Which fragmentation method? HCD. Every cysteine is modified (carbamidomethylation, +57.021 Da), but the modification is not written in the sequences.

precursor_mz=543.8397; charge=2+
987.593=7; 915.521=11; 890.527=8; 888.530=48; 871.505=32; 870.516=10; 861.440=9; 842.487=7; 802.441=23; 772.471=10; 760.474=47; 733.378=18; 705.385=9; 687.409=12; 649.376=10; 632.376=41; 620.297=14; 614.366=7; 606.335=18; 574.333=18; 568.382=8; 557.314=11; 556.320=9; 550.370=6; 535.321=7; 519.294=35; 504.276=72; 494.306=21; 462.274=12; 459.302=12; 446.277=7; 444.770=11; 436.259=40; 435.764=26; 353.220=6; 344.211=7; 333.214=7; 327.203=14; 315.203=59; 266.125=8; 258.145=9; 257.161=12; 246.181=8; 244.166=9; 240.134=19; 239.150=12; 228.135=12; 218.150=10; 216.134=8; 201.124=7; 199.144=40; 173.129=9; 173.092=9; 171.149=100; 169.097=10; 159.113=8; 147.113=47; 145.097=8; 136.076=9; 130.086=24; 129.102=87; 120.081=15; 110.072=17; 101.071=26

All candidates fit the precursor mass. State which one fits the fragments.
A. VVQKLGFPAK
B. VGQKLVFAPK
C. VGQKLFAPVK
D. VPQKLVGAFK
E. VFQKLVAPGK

Candidate A. Series b and y, matched ions: 15 for A, 7 for B, 4 for C, 3 for D and 3 for E.

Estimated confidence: almost certain
Peak assignments:
m/z 101.071: imm Q
m/z 120.081: imm F
m/z 129.102: y1-H2O
m/z 130.086: y1-NH3
m/z 147.113: y1
m/z 169.097: internal PA
m/z 171.149: a2
m/z 199.144: b2
m/z 201.124: y2-NH3
m/z 218.150: y2
m/z 228.135: internal VQ
m/z 257.161: internal QK
m/z 315.203: y3
m/z 327.203: b3
m/z 436.259: y8-NH3 2+
m/z 444.770: y8 2+
m/z 446.277: internal KLGF
m/z 462.274: y4
m/z 494.306: y9 2+
m/z 519.294: y5
m/z 535.321: parent-NH3 2+
m/z 550.370: b5-H2O
m/z 568.382: b5
m/z 632.376: y6
m/z 760.474: y7
m/z 772.471: b7
m/z 871.505: y8-NH3
m/z 888.530: y8
m/z 987.593: y9